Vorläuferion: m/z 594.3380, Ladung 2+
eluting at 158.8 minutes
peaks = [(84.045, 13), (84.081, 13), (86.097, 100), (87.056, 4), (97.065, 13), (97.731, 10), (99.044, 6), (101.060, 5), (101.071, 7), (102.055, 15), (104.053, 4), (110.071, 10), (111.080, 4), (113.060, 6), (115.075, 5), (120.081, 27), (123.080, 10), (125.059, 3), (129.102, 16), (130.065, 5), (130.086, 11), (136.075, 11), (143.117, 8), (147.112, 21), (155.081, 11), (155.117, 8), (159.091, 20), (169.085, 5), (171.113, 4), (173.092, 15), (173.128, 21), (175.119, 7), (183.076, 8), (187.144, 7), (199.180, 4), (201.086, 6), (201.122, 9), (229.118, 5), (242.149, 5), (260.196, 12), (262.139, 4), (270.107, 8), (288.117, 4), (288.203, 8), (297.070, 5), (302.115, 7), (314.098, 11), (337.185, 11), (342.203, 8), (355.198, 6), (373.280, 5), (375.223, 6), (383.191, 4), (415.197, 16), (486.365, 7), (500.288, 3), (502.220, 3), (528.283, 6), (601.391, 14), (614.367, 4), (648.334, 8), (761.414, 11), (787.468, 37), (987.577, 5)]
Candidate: EASIWDLLLK
Chance of being right: 0.99
Modified residues: none
Formula: C56H90N12O16
Theoretical neutral mass: 1186.6598 Da
Precursor error: +1.4 ppm
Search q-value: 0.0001
Observed mass: 1186.661 Da
Marked peaks: 84.05 = E-H2O immonium, 84.08 = K-NH3 immonium, 86.10 = L/I immonium, 102.06 = a1, 129.10 = y1-H2O, 130.09 = y1-NH3, 147.11 = y1, 159.09 = W immonium, 173.09 = a2, 173.13 = internal SI-CO, 183.08 = b2-H2O, 201.09 = b2, 201.12 = internal SI, 229.12 = internal DL, 260.20 = y2, 270.11 = b3-H2O, 288.12 = b3, 302.12 = internal WD, 342.20 = internal DLL, 373.28 = y3, 383.19 = b4-H2O, 415.20 = internal IWD, 486.37 = y4, 528.28 = internal IWDL, 601.39 = y5, 787.47 = y6, 987.58 = y8

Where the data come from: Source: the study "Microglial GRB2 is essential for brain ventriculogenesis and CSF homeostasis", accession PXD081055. The biological material was derived from Mus musculus. Experimental condition: material: whole brain; genotype: microglia-specific Grb2 knockout (Cx3cr1-Cre Grb2 fl/fl); health: hydrocephalus. Peptides were produced with trypsin as the protease. Spectra were recorded on Q Exactive Plus using HCD fragmentation.